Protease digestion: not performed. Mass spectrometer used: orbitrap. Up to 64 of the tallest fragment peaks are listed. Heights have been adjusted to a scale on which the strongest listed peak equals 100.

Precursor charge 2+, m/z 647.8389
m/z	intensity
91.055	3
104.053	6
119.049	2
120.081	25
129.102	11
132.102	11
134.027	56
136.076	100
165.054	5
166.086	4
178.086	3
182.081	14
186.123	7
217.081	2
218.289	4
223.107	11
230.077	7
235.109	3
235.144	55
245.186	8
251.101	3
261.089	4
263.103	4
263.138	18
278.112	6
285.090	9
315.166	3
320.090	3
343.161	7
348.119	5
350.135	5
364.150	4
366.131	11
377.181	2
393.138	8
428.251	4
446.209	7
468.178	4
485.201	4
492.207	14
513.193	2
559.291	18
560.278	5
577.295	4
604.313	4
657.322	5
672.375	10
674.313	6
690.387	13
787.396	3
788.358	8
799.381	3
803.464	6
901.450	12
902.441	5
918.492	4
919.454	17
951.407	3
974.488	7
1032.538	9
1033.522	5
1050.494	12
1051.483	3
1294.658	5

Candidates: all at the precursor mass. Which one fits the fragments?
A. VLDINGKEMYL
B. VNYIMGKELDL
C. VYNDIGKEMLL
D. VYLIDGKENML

C, i.e. VYNDIGKEMLL. Matches (b and y ions) = 1 for A, 3 for B, 11 for C and 6 for D.

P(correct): 0.99
Peak labels: imm. M (104.053), y1+ (132.102), imm. Y (136.076), int. GK (186.123), int. ND (230.077), a2+ (235.144), y2+ (245.186), int. EM (261.089), b2+ (263.138), int. YN (278.112), int. GKE (315.166), int. NDI (343.161), b3+ (377.181), int. YND (393.138), int. IGKE (428.251), int. GKEM (446.209), b4+ (492.207), y6-H2O+ (672.375), y6+ (690.387), y7+ (803.464), b8-H2O+ (901.450), y8+ (918.492), b8+ (919.454), y9+ (1032.538), b9+ (1050.494)